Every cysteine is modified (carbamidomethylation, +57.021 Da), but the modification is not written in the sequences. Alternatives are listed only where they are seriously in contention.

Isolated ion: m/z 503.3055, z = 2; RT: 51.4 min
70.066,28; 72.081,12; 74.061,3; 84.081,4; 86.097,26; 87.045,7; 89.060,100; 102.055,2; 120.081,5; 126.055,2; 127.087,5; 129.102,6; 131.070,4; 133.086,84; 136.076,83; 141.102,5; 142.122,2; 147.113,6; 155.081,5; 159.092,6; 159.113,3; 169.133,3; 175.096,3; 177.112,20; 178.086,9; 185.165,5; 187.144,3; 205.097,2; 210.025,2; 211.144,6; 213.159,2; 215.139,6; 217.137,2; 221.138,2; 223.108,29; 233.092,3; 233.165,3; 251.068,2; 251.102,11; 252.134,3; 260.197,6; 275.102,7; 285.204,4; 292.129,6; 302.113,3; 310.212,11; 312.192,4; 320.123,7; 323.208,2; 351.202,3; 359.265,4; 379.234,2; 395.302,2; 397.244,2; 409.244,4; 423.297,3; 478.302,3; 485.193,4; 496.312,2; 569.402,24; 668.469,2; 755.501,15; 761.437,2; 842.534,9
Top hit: YSSVPLVIK
Confidence in the match: high, 99%
Runners-up: none close
Theoretical neutral mass: 1004.5906 Da; Bonds covered: 7 of 8; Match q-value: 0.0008; Stretches of unproven order: P5-L6
Fragment assignments:
70.066,28 imm P; 72.081,12 imm V; 74.061,3 ?; 84.081,4 imm K-NH3; 86.097,26 imm L/I; 87.045,7 ?; 89.060,100 ?; 102.055,2 ?; 120.081,5 ?; 126.055,2 ?; 127.087,5 ?; 129.102,6 y1-H2O+; 131.070,4 ?; 133.086,84 ?; 136.076,83 imm Y; 141.102,5 ?; 142.122,2 ?; 147.113,6 y1+; 155.081,5 ?; 159.092,6 ?; 159.113,3 ?; 169.133,3 ?; 175.096,3 ?; 177.112,20 ?; 178.086,9 ?; 185.165,5 internal LV-CO; 187.144,3 ?; 205.097,2 ?; 210.025,2 ?; 211.144,6 internal PL; 213.159,2 internal LV; 215.139,6 ?; 217.137,2 ?; 221.138,2 ?; 223.108,29 a2+; 233.092,3 b2-H2O+; 233.165,3 ?; 251.068,2 ?; 251.102,11 b2+; 252.134,3 ?; 260.197,6 y2+; 275.102,7 ?; 285.204,4 y5++; 292.129,6 ?; 302.113,3 ?; 310.212,11 internal VPL; 312.192,4 ?; 320.123,7 b3-H2O+; 323.208,2 ?; 351.202,3 ?; 359.265,4 y3+; 379.234,2 ?; 395.302,2 ?; 397.244,2 internal SVPL; 409.244,4 ?; 423.297,3 internal PLVI; 478.302,3 ?; 485.193,4 ?; 496.312,2 ?; 569.402,24 y5+; 668.469,2 y6+; 755.501,15 y7+; 761.437,2 ?; 842.534,9 y8+

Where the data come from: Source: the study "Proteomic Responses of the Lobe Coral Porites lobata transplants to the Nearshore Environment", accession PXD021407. The biological source of the sample is Porites lobata. Recorded for this sample: material: coral fragment; extract: host S9 post-mitochondrial protein fraction, tryptic digest. Enzyme used for proteolysis: trypsin. Precursors were fragmented using HCD; instrument: Q Exactive.